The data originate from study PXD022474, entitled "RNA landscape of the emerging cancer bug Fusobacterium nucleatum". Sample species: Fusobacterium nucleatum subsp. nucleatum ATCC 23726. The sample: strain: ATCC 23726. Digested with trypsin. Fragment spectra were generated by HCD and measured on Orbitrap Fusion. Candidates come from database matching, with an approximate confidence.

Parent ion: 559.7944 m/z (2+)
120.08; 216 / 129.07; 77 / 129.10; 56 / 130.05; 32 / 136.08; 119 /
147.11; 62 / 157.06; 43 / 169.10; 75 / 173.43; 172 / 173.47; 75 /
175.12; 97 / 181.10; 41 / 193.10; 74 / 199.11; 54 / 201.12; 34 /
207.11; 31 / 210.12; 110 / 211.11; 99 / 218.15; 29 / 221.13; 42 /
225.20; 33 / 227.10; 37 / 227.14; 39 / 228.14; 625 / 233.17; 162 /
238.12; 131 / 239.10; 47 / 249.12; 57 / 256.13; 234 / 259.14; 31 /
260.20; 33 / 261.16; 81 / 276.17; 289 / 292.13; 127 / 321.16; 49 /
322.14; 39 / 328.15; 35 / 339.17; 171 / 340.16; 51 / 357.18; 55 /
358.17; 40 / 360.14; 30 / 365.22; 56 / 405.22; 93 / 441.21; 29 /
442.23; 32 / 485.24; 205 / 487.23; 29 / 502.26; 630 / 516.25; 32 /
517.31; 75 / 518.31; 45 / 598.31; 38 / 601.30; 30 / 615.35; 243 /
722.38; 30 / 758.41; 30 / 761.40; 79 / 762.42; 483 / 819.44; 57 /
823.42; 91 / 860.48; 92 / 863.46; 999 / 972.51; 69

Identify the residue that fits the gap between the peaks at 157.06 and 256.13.
Spacing 99.07 -> valine (V), residue mass 99.07.

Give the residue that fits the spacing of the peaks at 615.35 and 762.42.
The two peaks differ by 147.07; this matches phenylalanine (F), residue mass 147.07.

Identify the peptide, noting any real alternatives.
1) [Acetyl]-NVTFIPETR | 85%

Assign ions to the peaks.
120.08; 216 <imm F> / 129.07; 77 <a1> / 129.10; 56 <?> / 130.05; 32 <?> / 136.08; 119 <?> /
147.11; 62 <?> / 157.06; 43 <b1> / 169.10; 75 <?> / 173.43; 172 <?> / 173.47; 75 <?> /
175.12; 97 <y1> / 181.10; 41 <?> / 193.10; 74 <?> / 199.11; 54 <int(PE-CO)> / 201.12; 34 <int(VT)> /
207.11; 31 <?> / 210.12; 110 <?> / 211.11; 99 <?> / 218.15; 29 <?> / 221.13; 42 <int(TF-CO)> /
225.20; 33 <?> / 227.10; 37 <int(PE)> / 227.14; 39 <?> / 228.14; 625 <a2> / 233.17; 162 <int(FI-CO)> /
238.12; 131 <b2-H2O> / 239.10; 47 <b2-NH3> / 249.12; 57 <int(TF)> / 256.13; 234 <b2> / 259.14; 31 <y2-NH3> /
260.20; 33 <?> / 261.16; 81 <int(FI)> / 276.17; 289 <y2> / 292.13; 127 <?> / 321.16; 49 <?> /
322.14; 39 <?> / 328.15; 35 <int(PET)> / 339.17; 171 <b3-H2O> / 340.16; 51 <?> / 357.18; 55 <b3> /
358.17; 40 <?> / 360.14; 30 <?> / 365.22; 56 <?> / 405.22; 93 <y3> / 441.21; 29 <?> /
442.23; 32 <?> / 485.24; 205 <y4-NH3> / 487.23; 29 <?> / 502.26; 630 <y4> / 516.25; 32 <?> /
517.31; 75 <?> / 518.31; 45 <?> / 598.31; 38 <y5-NH3> / 601.30; 30 <?> / 615.35; 243 <y5> /
722.38; 30 <?> / 758.41; 30 <?> / 761.40; 79 <?> / 762.42; 483 <y6> / 819.44; 57 <?> /
823.42; 91 <?> / 860.48; 92 <?> / 863.46; 999 <y7> / 972.51; 69 <?>

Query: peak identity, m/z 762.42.
The peak at m/z 762.42 is y6: the last 6 residues (FIPETR), charge 1+.

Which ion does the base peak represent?
The signal at m/z 863.46 corresponds to y7, namely the last 7 residues (TFIPETR), charge 1+.

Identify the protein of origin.
Phosphoglycerate kinase (pgk, Q8RFN7), residues 87 to 95.